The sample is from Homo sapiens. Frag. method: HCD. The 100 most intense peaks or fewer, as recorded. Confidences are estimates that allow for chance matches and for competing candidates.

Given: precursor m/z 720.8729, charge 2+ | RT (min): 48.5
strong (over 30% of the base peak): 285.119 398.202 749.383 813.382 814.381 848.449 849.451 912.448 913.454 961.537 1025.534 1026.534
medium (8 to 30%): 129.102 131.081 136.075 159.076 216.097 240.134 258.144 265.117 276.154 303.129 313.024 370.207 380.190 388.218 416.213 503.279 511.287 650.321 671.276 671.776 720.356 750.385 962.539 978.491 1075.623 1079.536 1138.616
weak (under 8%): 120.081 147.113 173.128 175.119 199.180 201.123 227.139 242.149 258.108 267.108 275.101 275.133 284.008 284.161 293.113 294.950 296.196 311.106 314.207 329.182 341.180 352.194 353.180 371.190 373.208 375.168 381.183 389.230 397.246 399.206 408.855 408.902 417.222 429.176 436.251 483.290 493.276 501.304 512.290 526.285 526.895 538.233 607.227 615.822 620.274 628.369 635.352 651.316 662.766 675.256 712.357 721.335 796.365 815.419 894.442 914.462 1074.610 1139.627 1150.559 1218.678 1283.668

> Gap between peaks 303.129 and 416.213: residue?
Difference 113.084, in line with leucine or isoleucine (L/I) (residue mass 113.084).

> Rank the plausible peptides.
SAGSLLVYM(ox)NLEK 99%

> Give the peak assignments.
- y(7), 912.448
- y(6), 813.382
- y(8), 1025.534
- y(7)-CH4SO, 848.449
- b(5)-H2O, 398.202
- y(8) isotope, 1026.534
- y(7) isotope, 913.454
- y(6)-CH4SO, 749.383
- b(4)-H2O, 285.119
- y(7)-CH4SO isotope, 849.451
- y(8)-CH4SO, 961.537
- y(6) isotope, 814.381
- b(2), 159.076
- b(4), 303.129
- y(6)-CH4SO isotope, 750.385
- a(2), 131.081
- y(8)-CH4SO isotope, 962.539
- b(3), 216.097
- y(5), 650.321
- b(6)-H2O, 511.287
- b(5), 416.213
- y(9), 1138.616
- y(2)-H2O, 258.144
- y(4), 503.279
- a(5), 388.218
- imm Y, 136.075
- y(1)-H2O, 129.102
- y(2), 276.154
- b(5)-H2O isotope, 399.206
- y(1), 147.113
- int SL, 201.123
- y(7) 2nd isotope, 914.462
- b(6)-H2O isotope, 512.290
- int SL-CO, 173.128
- y(9) isotope, 1139.627
- int AGSL, 329.182
- b(7), 628.369
- y(7)-H2O, 894.442
- y(11)-CH4SO, 1218.678
- int M(ox)NL, 375.168
- precursor-NH3 2+, 712.357
- y(9)-CH4SO, 1074.610
- a(4), 275.133
- int SLL-H2O, 296.196
- int YM(ox)NL, 538.233
- int SLL, 314.207
- int YM(ox), 311.106

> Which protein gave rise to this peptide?
Solute carrier family 25 member 43 (SLC25A43, Q8WUT9), residues 178 to 190.